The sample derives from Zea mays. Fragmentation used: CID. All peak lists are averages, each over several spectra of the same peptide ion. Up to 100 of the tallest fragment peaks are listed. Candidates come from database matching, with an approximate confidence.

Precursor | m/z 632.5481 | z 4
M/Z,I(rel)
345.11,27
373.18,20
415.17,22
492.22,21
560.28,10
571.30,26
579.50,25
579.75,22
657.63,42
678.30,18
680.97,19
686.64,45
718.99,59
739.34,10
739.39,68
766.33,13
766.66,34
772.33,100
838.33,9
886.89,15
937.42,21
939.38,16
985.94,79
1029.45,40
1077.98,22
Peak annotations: 345.11 = int. C[Carbamidomethyl]PS, 373.18 = b3, 492.22 = y4, 579.50 = y19++++, 579.75 = y19++++ iso1, 657.63 = y16+++, 678.30 = y5, 686.64 = y17+++, 718.99 = y18+++, 772.33 = y19+++, 838.33 = y6, 886.89 = y14++, 937.42 = y15++, 939.38 = y7, 985.94 = y16++, 1029.45 = y17++, 1077.98 = y18++
Rank 1: LVC[Carbamidomethyl]PSPTSQRPHLDTC[Carbamidomethyl]WSEEK - secure, 99%
Modifications: carbamidomethylation on C3 and carbamidomethylation on C16; Chemical formula: C107H167N31O36S2; Calculated mass: 2526.1631 Da